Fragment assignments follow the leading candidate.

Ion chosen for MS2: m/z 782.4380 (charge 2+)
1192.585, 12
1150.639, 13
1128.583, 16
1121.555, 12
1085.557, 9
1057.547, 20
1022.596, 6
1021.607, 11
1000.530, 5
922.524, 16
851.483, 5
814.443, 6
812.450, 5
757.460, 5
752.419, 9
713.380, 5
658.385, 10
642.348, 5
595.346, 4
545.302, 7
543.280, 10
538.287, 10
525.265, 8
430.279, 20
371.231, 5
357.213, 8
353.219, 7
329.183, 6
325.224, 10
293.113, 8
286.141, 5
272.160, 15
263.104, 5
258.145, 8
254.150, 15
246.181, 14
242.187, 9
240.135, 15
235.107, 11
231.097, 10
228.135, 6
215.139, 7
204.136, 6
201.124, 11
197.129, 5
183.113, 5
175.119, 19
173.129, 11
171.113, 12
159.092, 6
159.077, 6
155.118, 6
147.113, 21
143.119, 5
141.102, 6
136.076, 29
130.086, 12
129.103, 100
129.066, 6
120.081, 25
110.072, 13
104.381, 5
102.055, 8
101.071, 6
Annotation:
m/z 129.10: y1-H2O
m/z 136.08: immonium Y
m/z 147.11: y1
m/z 922.52: y8
m/z 246.18: y2
m/z 1150.64: y10
m/z 130.09: y1-NH3
m/z 1021.61: y9
m/z 543.28: b5
m/z 538.29: y4
m/z 752.42: y6
m/z 258.15: a3
m/z 525.27: b5-H2O
m/z 357.21: y3-H2O
m/z 102.06: immonium E
m/z 286.14: b3
m/z 851.48: y7
m/z 642.35: b6
m/z 812.45: b8
m/z 713.38: b7
Leading candidate: GDLKEVAVTIYEVK 0.99
Mods: none; Molecular formula: C71H118N16O23; Error: +3.8 ppm; Bonds covered: 9 of 13; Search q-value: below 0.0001; Organism: Bordetella bronchiseptica; Neutral mass: 1562.861 Da; Order not fixed by the main ion series: G1-L3, T9-I10, Y11-E12
Probable second peptide in the scan: IGTVAGC(+57.02)M(+15.99)VLDGVVR, 2+, precursor 781.91. Ions: b2 171.11, y1 175.12, b3 272.16, b4 371.23, y4 430.28, y5 545.30, y6 658.39, y7 757.46, y11 1192.59

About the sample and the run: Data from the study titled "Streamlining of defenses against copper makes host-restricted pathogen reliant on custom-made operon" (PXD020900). Source species: Bordetella bronchiseptica. French press lysis; ultracentrifugation into soluble and insoluble fractions; short SDS-PAGE stacking, one gel slice per sample, in-gel trypsin digestion; nanoLC C18 500 mm, 170 min gradient; Q Exactive HCD top-15 DDA. Sample details: material: cells; medium: Stainer-Scholte medium. For digestion, trypsin was used. Instrument: Q Exactive.